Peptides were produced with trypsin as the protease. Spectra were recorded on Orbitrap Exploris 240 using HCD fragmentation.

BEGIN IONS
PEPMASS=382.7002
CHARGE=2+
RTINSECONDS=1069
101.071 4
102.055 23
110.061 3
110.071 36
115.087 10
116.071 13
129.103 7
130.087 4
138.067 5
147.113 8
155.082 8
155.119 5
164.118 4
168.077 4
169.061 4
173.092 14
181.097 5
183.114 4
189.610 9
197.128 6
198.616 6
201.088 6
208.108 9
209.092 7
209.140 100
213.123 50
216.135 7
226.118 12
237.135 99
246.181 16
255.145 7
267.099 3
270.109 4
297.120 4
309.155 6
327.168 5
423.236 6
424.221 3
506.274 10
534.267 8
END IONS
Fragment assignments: a1 = 101.071 | y1 = 116.071 | b2-H2O = 208.108 | b2-NH3 = 209.092 | y2 = 213.123 | b2 = 226.118 | b3-H2O = 309.155 | b3 = 327.168 | b4 = 424.221 | b5-H2O = 534.267
Best candidate: QPTPQPP
Estimated confidence: 98%
PTMs: none; Formula: C34H53N9O11; Calculated monoisotopic mass: 763.3865 Da; Precursor mass error: -0.8 ppm; Share of listed intensity explained: 22%; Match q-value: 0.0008; Termini: one end was not made by the enzyme; Order taken from the database: Q1-P2